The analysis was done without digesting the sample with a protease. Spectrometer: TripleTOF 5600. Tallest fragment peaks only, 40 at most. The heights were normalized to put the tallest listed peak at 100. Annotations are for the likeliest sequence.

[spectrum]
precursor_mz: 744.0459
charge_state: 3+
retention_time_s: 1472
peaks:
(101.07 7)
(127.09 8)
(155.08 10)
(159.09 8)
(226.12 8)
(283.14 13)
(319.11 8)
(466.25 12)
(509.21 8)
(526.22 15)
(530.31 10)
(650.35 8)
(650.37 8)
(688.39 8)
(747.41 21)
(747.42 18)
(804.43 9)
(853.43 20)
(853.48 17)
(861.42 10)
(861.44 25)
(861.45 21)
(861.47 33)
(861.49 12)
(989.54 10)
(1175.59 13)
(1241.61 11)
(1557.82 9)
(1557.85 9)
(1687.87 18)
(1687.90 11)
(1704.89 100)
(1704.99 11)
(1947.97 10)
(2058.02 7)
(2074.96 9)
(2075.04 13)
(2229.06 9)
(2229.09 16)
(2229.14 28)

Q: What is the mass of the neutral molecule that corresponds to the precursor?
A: Mass (neutral) 2229.116 Da, computed as (m/z − 1.00728) × 3.

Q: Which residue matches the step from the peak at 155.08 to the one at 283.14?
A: The difference is 128.06, which corresponds to glutamine (Q), residue mass 128.06.

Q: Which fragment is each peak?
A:
466.25,y4+
650.35,y6+ +AL
747.42,y7+ +P
804.43,y8+ +G
861.45,y9+ +G
1175.59,y11+ +WQ
1704.89,y15+
1947.97,y17+ +QD
155.08,b2+ +GP
283.14,b3+ +Q
526.22,b5+ +QD
1241.61,b10+
1687.87,y15-NH3+
2058.02,y18-H2O+
127.09,a2+
226.12,PQ internal
530.31,PRLY internal
159.09,Imm-W

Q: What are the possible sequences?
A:
#1 GPQQDPRLYWQGGPALGRSF (confidence 99%)

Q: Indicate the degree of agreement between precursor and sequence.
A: The deviation from the calculated m/z of 744.0433 is +3.6 ppm.

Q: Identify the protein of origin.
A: CD70 antigen (CD70, P32970), residues 66 to 85.